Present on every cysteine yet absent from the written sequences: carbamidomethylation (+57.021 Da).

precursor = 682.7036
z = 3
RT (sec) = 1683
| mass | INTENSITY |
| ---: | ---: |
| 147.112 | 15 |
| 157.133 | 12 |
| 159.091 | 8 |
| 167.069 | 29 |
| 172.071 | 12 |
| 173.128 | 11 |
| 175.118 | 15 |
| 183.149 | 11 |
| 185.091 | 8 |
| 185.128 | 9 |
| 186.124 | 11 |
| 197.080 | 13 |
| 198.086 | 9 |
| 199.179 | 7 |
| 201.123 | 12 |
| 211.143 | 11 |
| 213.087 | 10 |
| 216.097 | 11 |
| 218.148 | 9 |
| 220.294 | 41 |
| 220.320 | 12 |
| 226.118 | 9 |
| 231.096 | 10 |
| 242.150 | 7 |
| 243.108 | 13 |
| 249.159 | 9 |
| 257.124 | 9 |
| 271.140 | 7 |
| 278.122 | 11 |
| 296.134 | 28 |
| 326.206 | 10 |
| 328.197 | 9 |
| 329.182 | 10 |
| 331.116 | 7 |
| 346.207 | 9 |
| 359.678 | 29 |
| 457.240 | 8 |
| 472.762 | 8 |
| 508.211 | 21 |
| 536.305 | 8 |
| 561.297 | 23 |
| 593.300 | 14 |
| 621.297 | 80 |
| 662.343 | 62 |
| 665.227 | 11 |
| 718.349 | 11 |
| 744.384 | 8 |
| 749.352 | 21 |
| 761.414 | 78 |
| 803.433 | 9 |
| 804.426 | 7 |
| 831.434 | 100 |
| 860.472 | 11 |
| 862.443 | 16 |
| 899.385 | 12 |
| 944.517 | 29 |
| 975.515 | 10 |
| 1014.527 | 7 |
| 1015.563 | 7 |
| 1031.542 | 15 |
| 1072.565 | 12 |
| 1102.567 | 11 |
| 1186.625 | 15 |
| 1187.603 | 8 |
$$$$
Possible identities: no confident match
Observed mass: 2045.089 Da

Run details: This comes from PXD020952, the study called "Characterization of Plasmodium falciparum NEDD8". The sample was taken from Plasmodium falciparum D10. Sample conditions: strain: D10; material: asexual erythrocytic stage parasites (saponin-isolated); treatment: anti-HA immunoprecipitation; medium: RPMI1640-albumax in human erythrocytes; time: asynchronous culture; extract: anti-HA immunoprecipitate, in-gel trypsin digest. The protease used was trypsin. Spectra from Q Exactive HF, fragmentation method HCD.